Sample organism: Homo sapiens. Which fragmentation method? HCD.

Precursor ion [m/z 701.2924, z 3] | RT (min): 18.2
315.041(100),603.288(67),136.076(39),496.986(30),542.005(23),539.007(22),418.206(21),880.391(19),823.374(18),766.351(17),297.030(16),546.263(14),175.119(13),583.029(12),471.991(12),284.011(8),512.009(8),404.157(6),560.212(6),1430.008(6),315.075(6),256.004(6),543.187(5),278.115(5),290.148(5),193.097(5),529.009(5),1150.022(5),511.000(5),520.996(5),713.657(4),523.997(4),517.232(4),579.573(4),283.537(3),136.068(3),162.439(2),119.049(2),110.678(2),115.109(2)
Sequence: GGYGNQDQSGGGGSGGYGQQDR [90%]
Molecular formula: C82H120N30O36 | Monoisotopic mass: 2100.8482 Da | Mass error: +3.4 ppm | Source protein: RNA-binding protein FUS (FUS, P35637) | Position in protein: 192-213 | Residues whose order the peaks leave open: G1-Y3, G4-S14
Fragment assignments:
315.041(100) (n/a),603.288(67) (y5),136.076(39) (immonium Y),496.986(30) (n/a),542.005(23) (n/a),539.007(22) (n/a),418.206(21) (y3),880.391(19) (y8),823.374(18) (y7),766.351(17) (y6),297.030(16) (n/a),546.263(14) (y4),175.119(13) (y1),583.029(12) (n/a),471.991(12) (n/a),284.011(8) (n/a),512.009(8) (n/a),404.157(6) (n/a),560.212(6) (b6-NH3),1430.008(6) (n/a),315.075(6) (n/a),256.004(6) (n/a),543.187(5) (n/a),278.115(5) (b3),290.148(5) (y2),193.097(5) (n/a),529.009(5) (n/a),1150.022(5) (n/a),511.000(5) (n/a),520.996(5) (n/a),713.657(4) (n/a),523.997(4) (n/a),517.232(4) (n/a),579.573(4) (n/a),283.537(3) (n/a),136.068(3) (n/a),162.439(2) (n/a),119.049(2) (n/a),110.678(2) (n/a),115.109(2) (n/a)